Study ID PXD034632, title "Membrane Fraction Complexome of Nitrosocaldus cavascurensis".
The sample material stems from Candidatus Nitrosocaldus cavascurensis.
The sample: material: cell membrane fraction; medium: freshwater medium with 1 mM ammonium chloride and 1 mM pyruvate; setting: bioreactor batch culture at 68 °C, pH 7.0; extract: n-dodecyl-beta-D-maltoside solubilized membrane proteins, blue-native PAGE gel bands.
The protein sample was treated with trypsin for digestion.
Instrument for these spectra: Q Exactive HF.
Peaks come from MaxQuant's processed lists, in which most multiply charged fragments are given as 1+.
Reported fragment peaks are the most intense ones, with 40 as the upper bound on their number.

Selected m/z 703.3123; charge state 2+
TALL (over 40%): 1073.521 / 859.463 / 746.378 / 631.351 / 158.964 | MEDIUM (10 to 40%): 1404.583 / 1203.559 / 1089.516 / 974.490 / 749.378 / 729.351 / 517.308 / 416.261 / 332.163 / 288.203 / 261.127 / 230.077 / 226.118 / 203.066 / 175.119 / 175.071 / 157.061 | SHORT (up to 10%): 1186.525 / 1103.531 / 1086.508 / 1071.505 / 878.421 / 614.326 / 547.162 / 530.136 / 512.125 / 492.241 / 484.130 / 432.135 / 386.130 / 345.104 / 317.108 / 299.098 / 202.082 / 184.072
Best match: SDNS(fo)DLDNTQIR
How sure: probable, 90%
Formula: C54H88N18O26
Calculated monoisotopic mass: 1404.6117 Da
Protein's organism: Candidatus Nitrosocaldus
Precursor neutral mass: 1404.610 Da
Peaks accounted for:
175.07,a2
175.12,y1
202.08,internal DN-CO
203.07,b2
230.08,internal DN
288.20,y2
299.10,b3-H2O
317.11,b3
345.10,internal DNS(fo)
416.26,y3
432.14,b4
517.31,y4
530.14,b5-NH3
547.16,b5
614.33,y5-NH3
631.35,y5
729.35,y6-NH3
746.38,y6
859.46,y7
974.49,y8
1071.51,y9-H2O
1089.52,y9
1186.53,y10-NH3
1203.56,y10